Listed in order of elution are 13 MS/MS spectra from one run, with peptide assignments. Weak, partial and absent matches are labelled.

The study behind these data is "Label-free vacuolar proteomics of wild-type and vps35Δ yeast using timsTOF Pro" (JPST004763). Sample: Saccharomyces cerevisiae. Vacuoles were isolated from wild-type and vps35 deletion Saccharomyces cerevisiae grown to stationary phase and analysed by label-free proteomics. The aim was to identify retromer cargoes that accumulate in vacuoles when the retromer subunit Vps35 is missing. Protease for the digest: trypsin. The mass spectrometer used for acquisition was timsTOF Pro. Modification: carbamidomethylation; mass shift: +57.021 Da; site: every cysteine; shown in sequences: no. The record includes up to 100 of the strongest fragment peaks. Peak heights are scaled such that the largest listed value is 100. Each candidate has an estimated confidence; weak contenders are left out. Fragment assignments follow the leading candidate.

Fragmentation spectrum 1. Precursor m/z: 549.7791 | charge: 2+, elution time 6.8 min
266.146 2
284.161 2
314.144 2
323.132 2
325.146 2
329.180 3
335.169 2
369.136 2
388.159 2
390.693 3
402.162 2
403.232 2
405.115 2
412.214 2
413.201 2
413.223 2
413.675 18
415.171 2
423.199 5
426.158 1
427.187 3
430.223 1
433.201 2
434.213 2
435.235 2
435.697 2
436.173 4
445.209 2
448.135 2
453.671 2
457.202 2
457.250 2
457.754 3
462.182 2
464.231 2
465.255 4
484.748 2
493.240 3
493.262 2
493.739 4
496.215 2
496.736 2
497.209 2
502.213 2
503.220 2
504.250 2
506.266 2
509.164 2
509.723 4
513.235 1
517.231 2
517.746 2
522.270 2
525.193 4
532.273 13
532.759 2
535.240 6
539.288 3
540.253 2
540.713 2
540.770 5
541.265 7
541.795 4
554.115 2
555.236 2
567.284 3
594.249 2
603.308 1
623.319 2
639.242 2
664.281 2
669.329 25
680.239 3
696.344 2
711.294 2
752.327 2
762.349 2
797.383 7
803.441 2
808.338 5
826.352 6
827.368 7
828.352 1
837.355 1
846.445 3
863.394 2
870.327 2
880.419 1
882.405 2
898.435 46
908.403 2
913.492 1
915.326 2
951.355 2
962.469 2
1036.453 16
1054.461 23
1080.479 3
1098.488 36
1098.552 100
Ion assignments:
403.232 y_3
532.273 y_4
669.329 y_5
335.169 y_5^2
797.383 y_6
898.435 y_7
506.266 y_8^2
430.223 b_4
567.284 b_5
696.344 b_6
390.693 y_6-17^2
880.419 y_7-18
284.161 b_3-18
412.214 b_4-18
413.201 b_4-17
540.770 prec-18^2
541.265 prec-17^2
1098.552 prec
496.215 internal TQHE
Ranking:
- SITQHEVER	confident, 99%
Formula: C45H75N15O17
Error: -2.6 ppm
Explained intensity: 45%
Cleavages seen: 6 of 8
Precursor neutral mass: 1097.544 Da

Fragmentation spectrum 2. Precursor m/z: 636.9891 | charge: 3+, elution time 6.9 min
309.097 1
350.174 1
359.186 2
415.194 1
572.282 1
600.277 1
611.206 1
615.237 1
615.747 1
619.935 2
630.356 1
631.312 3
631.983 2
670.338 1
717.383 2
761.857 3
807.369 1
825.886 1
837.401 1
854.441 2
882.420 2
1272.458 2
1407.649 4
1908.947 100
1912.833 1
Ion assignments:
630.356 y_5
717.383 y_6
854.441 y_7
1407.649 b_12
631.312 prec-17^3
1908.947 prec
Ranking:
- VREGEEQVQHSQNQLK	fairly confident, 90%
Formula: C78H129N27O29
Error: +0.3 ppm
Explained intensity: 80%
Cleavages seen: 4 of 15
Precursor neutral mass: 1907.945 Da

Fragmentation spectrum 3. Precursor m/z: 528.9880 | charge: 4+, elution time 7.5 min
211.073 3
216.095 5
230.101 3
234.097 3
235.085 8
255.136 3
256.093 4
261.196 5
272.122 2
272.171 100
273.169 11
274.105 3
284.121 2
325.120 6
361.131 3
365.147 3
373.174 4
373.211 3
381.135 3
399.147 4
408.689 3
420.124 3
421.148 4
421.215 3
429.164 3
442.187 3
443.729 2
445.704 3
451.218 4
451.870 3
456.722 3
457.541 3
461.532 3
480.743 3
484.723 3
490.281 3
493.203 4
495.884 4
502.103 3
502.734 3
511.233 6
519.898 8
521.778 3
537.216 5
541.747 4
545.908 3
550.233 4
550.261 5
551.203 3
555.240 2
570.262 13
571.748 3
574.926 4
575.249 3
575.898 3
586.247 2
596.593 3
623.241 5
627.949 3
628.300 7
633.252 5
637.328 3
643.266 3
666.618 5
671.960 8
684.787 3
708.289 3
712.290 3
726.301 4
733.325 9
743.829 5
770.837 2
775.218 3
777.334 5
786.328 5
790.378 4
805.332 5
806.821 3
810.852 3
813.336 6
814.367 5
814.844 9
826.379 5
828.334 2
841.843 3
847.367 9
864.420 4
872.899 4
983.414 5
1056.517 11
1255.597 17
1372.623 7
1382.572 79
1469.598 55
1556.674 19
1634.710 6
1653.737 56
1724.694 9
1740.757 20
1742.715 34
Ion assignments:
272.171 y_2
421.215 y_8^2
1255.597 y_11
457.541 y_12^3
495.884 y_13^3
1556.674 y_14
1653.737 y_15
1740.757 y_16
671.960 y_19^3
272.122 b_3
373.174 b_4
628.300 b_7
442.187 b_5-18
684.787 b_14-18^2
806.821 b_16-17^2
256.093 internal DGT-18
274.105 internal DGT
284.121 internal PAD
361.131 internal DGTS
365.147 internal YGGS
399.147 internal PADD
Ranking:
- VDGTSPADDHNYGGSRPDPR	confident, 99%
Formula: C86H129N29O34
Error: -1.3 ppm
Explained intensity: 35%
Cleavages seen: 10 of 19
Precursor neutral mass: 2111.923 Da

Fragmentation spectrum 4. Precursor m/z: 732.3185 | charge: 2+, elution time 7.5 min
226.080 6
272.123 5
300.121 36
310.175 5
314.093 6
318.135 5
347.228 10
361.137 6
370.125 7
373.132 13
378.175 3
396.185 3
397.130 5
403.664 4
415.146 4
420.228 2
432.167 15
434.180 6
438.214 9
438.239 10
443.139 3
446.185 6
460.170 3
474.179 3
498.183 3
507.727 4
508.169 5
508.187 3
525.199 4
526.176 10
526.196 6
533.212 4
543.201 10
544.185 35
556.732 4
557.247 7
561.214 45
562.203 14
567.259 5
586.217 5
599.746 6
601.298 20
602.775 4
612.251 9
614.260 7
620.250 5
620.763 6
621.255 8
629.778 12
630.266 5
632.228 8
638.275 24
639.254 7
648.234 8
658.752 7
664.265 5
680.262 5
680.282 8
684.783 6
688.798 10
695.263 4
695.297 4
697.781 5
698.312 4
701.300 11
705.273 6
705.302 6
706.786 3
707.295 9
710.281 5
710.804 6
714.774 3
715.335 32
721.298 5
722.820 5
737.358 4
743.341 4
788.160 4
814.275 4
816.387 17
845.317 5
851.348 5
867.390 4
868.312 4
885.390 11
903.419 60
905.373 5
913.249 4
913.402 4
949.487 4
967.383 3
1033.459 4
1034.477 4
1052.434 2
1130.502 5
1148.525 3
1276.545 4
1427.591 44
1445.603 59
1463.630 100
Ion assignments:
310.175 y_2
438.239 y_3
601.298 y_4
715.335 y_5
816.387 y_6
903.419 y_7
638.275 y_10^2
688.798 y_11^2
432.167 b_4
561.214 b_5
698.312 y_5-17
507.727 y_8-18^2
680.282 y_11-17^2
300.121 b_3-18
415.146 b_4-17
543.201 b_5-18
544.185 b_5-17
845.317 b_8-18
1463.630 prec
373.132 internal ENE
474.179 internal TENE
Ranking:
- STENESTNYQYK	confident, 99%
Formula: C61H90N16O26
Error: +0.8 ppm
Explained intensity: 47%
Cleavages seen: 9 of 11
Precursor neutral mass: 1462.622 Da

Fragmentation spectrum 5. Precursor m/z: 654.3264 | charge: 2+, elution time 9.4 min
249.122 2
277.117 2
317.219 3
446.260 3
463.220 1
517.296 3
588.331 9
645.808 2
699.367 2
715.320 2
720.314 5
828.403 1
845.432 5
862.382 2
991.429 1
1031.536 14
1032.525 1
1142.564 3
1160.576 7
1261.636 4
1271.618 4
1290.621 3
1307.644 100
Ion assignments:
317.219 y_3
446.260 y_4
862.382 b_8
991.429 b_9
1031.536 y_9-17
645.808 prec-17^2
1307.644 prec
Ranking:
- GDSPQTLYELGK	tentative, 60%
Precursor neutral mass: 1306.638 Da

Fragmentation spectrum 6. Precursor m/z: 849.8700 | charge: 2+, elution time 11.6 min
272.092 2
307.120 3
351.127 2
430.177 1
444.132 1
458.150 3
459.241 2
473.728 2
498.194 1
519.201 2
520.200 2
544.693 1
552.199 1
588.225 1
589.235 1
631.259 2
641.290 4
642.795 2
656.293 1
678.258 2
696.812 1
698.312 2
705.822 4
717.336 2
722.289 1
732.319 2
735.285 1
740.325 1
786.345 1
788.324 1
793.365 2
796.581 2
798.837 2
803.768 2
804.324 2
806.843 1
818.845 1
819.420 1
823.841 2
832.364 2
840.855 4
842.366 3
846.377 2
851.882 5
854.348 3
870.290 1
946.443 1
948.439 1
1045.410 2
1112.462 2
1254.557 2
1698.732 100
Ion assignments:
459.241 y_3
717.336 y_5
946.443 y_7
473.728 y_7^2
641.290 y_10^2
519.201 b_5
854.348 b_8
696.812 y_11-17^2
740.325 y_12-17^2
272.092 b_3-18
588.225 b_6-18
735.285 b_7-18
840.855 prec-18^2
1698.732 prec
Ranking:
- DSSQTSFTQEEFHR	fairly confident, 90%
Formula: C71H103N21O28
Error: -1.6 ppm
Explained intensity: 64%
Cleavages seen: 6 of 13
Precursor neutral mass: 1697.725 Da

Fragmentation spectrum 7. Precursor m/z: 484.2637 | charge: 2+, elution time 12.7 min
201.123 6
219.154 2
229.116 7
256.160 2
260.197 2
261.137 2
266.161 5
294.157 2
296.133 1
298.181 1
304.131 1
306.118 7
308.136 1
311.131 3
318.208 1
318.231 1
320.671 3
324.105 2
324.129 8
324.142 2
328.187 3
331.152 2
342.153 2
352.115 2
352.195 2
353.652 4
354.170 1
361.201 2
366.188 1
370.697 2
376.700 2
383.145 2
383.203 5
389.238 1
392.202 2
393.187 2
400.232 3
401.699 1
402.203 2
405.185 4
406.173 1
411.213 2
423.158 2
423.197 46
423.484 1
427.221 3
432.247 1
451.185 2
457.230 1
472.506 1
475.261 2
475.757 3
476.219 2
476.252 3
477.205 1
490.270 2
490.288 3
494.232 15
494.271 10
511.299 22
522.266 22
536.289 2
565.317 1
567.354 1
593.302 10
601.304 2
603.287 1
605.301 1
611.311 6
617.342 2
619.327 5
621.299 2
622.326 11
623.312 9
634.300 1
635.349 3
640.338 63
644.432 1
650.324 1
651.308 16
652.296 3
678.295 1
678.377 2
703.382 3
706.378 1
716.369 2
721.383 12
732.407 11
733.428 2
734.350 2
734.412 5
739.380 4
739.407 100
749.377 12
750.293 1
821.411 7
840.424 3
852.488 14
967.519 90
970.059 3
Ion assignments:
432.247 y_4
739.407 y_7
229.116 b_2
423.197 b_4
536.289 b_5
651.308 b_6
821.411 b_8
411.213 b_8^2
361.201 y_7-18^2
405.185 b_4-18
402.203 b_8-18^2
201.123 a_2
623.312 a_6
475.261 prec-18^2
475.757 prec-17^2
967.519 prec
328.187 internal IDV
Ranking:
- LDHGIDVAK	leaning, 80%
Precursor neutral mass: 966.513 Da

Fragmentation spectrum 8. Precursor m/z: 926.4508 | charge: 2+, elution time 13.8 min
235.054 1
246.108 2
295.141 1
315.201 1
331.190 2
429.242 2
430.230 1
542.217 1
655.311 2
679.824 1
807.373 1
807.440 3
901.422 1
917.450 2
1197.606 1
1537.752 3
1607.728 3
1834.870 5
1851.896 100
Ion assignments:
315.201 y_3
429.242 y_4
807.440 y_7
1197.606 y_10
542.217 b_5
655.311 b_6
917.450 prec-18^2
1851.896 prec
Ranking:
- SPENNIFQDHQLNAPK	fairly confident, 90%
Formula: C80H122N24O27
Error: -2.2 ppm
Explained intensity: 84%
Cleavages seen: 5 of 15
Precursor neutral mass: 1850.887 Da

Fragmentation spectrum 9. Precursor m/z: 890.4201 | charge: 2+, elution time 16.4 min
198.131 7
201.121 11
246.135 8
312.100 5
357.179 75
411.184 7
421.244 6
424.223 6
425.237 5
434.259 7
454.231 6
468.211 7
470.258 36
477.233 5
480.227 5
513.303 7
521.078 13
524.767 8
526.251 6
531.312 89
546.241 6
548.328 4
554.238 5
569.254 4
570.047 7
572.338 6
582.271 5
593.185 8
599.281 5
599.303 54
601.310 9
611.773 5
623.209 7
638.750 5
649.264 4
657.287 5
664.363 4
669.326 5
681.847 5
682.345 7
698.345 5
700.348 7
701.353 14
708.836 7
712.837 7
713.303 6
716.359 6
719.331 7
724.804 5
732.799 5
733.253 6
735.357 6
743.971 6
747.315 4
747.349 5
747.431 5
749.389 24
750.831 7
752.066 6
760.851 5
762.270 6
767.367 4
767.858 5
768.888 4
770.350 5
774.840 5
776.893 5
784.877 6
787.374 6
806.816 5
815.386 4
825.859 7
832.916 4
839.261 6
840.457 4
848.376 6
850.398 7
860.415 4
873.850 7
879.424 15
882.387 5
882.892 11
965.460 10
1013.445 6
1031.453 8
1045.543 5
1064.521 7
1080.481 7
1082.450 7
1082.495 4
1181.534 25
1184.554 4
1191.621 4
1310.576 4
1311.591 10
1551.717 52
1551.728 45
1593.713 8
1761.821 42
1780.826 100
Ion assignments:
434.259 y_4
531.312 y_5
749.389 y_7
965.460 y_9
1080.481 y_10
1181.534 y_11
1310.576 y_12
1551.717 y_14
832.916 y_15^2
357.179 b_3
470.258 b_4
599.303 b_5
700.348 b_6
815.386 b_7
1031.453 b_9
513.303 y_5-18
860.415 y_8-18
767.367 y_14-18^2
767.858 y_14-17^2
582.271 b_5-17
682.345 b_6-18
1013.445 b_9-18
201.121 a_2
Ranking:
- DLQLETDSESMPSSLK	confident, 99%
Formula: C73H122N18O31S
Error: +0.7 ppm
Explained intensity: 41%
Cleavages seen: 10 of 15
Precursor neutral mass: 1778.826 Da

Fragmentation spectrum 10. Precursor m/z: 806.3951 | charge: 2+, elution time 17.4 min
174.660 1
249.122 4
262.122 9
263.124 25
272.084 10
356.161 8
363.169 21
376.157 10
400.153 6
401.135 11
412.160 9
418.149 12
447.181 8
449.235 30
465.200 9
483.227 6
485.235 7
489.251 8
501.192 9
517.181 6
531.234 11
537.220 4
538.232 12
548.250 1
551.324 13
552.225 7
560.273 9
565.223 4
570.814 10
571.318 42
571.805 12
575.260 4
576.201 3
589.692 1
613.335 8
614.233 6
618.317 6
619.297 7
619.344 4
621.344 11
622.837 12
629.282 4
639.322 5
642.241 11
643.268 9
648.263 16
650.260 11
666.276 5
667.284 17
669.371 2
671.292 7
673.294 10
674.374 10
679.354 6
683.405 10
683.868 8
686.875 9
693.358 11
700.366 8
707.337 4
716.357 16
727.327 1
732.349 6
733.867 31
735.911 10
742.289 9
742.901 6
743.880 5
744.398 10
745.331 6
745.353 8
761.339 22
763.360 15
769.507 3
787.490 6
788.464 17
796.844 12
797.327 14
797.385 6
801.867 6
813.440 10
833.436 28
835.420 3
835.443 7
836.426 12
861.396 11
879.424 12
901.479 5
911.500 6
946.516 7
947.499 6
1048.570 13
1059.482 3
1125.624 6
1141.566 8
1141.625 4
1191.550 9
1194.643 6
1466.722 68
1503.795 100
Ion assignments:
449.235 y_4
619.344 y_6
833.436 y_8
946.516 y_9
1194.643 y_11
418.149 b_4
565.223 b_5
666.276 b_6
716.357 y_7-18
272.084 b_3-17
400.153 b_4-18
401.135 b_4-17
648.263 b_6-18
761.339 b_7-18
861.396 b_8-17
797.385 prec-18^2
Ranking:
- SNSEFTIVDAVSSQK	fairly confident, 90%
Formula: C68H110N18O27
Error: -1.9 ppm
Explained intensity: 17%
Cleavages seen: 6 of 14
Precursor neutral mass: 1610.776 Da

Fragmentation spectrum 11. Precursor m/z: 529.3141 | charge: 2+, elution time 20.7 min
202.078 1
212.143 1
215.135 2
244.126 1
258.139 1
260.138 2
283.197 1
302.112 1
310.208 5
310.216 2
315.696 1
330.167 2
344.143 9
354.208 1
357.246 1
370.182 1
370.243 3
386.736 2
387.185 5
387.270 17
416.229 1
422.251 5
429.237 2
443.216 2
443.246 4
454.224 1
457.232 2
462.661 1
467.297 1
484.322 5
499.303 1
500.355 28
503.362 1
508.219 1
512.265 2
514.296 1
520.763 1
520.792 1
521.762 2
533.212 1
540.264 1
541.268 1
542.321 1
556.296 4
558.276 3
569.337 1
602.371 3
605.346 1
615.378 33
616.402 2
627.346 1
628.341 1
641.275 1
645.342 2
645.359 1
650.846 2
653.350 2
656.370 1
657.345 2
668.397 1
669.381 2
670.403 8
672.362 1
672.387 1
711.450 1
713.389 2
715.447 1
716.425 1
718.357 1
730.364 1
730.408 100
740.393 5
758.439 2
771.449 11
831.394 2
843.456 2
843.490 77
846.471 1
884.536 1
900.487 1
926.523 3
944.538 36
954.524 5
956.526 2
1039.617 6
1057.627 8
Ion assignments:
387.270 y_3
500.355 y_4
615.378 y_5
730.408 y_6
843.490 y_7
422.251 y_7^2
944.538 y_8
215.135 b_2
443.246 b_4
558.276 b_5
370.243 y_3-17
713.389 y_6-17
926.523 y_8-18
310.216 b_3-18
540.264 b_5-18
653.350 b_6-18
1057.627 prec
330.167 internal TID
344.143 internal IDD
Ranking:
- LTIDDIVLR	confident, 99%
Formula: C47H84N12O15
Error: -4.0 ppm
Explained intensity: 71%
Cleavages seen: 6 of 8
Precursor neutral mass: 1056.614 Da

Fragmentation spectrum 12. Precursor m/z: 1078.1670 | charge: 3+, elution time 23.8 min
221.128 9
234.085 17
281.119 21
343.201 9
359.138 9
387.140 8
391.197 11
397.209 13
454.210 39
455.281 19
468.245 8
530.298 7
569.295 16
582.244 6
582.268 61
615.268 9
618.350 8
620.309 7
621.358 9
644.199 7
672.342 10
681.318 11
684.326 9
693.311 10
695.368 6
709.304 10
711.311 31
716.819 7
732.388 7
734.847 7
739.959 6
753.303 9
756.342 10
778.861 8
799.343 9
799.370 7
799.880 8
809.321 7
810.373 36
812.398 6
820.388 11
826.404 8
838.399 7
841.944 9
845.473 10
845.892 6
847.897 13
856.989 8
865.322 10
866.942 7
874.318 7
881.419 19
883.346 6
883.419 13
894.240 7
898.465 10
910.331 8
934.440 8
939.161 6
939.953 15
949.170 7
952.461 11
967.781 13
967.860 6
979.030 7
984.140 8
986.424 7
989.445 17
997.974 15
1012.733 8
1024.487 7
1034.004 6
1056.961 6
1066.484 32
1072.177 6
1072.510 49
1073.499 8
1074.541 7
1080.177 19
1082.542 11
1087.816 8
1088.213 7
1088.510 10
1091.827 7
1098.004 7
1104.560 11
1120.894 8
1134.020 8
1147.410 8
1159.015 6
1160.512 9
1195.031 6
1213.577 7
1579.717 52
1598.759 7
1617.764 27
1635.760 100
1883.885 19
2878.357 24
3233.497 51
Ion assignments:
454.210 y_3
582.268 y_4
711.311 y_5
810.373 y_6
881.419 y_7
952.461 y_8
1635.760 y_15
1883.885 y_17
455.281 b_4
618.350 b_5
732.388 b_6
693.311 y_5-18
934.440 y_8-18
1617.764 y_15-18
883.419 y_16-17^2
1056.961 y_19-18^2
1579.717 b_14-18
1072.177 prec-18^3
1072.510 prec-17^3
391.197 internal LYN
397.209 internal PALD
468.245 internal PALDA
569.295 internal PALDAT
Ranking:
- LDLLYNNAGQSCTFPALDATDAAVEQCFK	fairly confident, 90%
Formula: C140H214N36O48S2
Error: -1.9 ppm
Explained intensity: 43%
Cleavages seen: 11 of 28
Precursor neutral mass: 3231.479 Da

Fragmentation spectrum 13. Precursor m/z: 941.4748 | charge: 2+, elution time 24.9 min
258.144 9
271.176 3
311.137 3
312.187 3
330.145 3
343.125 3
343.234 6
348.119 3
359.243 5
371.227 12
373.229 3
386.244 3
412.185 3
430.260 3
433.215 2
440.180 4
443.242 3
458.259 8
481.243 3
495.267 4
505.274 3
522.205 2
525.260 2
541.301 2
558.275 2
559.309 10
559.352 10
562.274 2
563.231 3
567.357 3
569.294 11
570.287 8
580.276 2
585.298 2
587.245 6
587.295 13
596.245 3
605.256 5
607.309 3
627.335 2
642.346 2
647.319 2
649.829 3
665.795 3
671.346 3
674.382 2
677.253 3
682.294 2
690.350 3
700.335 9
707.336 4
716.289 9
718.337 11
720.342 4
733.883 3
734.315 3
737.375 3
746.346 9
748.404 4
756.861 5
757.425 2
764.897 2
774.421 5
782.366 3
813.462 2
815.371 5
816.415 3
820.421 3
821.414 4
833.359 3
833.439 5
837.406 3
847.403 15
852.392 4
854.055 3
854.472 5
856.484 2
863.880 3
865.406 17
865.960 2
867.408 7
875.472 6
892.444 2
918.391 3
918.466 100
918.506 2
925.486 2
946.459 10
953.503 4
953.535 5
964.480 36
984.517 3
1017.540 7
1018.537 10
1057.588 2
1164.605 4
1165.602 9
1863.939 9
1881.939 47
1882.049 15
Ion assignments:
359.243 y_3
559.352 y_5
674.382 y_6
821.414 y_7
918.466 y_8
1017.540 y_9
1164.605 y_10
258.144 b_3
371.227 b_4
458.259 b_5
587.295 b_6
718.337 b_7
865.406 b_8
964.480 b_9
271.176 y_2-17
854.472 y_8-64
953.535 y_9-64
569.294 b_6-18
700.335 b_7-18
847.403 b_8-18
946.459 b_9-18
343.234 a_4
430.260 a_5
559.309 a_6
690.350 a_7
1881.939 prec
348.119 internal SEM
Ranking:
- GSLLSEMFVPM(+15.99)DSLAIR	confident, 99%
Formula: C82H136N20O26S2
Error: -1.4 ppm
Explained intensity: 57%
Cleavages seen: 11 of 16
Precursor neutral mass: 1880.935 Da